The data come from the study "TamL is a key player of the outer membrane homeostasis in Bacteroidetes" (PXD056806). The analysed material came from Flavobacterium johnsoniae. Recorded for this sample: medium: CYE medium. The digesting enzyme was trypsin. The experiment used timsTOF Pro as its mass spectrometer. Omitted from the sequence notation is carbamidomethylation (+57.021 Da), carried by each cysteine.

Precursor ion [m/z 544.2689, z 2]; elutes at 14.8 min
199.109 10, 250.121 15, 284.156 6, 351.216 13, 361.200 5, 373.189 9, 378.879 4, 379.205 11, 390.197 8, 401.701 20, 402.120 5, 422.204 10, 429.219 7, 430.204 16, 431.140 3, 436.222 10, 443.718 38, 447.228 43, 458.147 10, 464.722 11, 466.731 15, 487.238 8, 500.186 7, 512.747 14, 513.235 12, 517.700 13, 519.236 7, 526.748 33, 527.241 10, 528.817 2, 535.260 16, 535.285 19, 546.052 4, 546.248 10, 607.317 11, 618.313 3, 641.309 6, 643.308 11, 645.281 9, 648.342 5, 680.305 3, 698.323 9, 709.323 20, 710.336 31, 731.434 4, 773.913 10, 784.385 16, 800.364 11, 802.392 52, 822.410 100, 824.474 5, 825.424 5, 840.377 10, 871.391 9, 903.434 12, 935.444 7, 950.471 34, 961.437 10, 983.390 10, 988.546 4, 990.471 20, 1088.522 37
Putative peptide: HQIFDGTNR
Chance of being right: 99%
Mods: none
Formula: C46H70N16O15
Monoisotopic mass: 1086.5207 Da
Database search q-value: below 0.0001
Precursor neutral mass: 1086.523 Da
Stretches of unproven order: F4-D5, T7-R9
Explained peaks:
ion	m/z
y4	447.228
y6	709.323
y7	822.410
y8	950.471
b3	379.205
b5	641.309
b6	698.323
y3-NH3	373.189
y4-H2O	429.219
y4-NH3	430.204
y8-H2O 2+	466.731
b3-H2O	361.200
b6-H2O	680.305
a3	351.216
parent-H2O 2+	535.260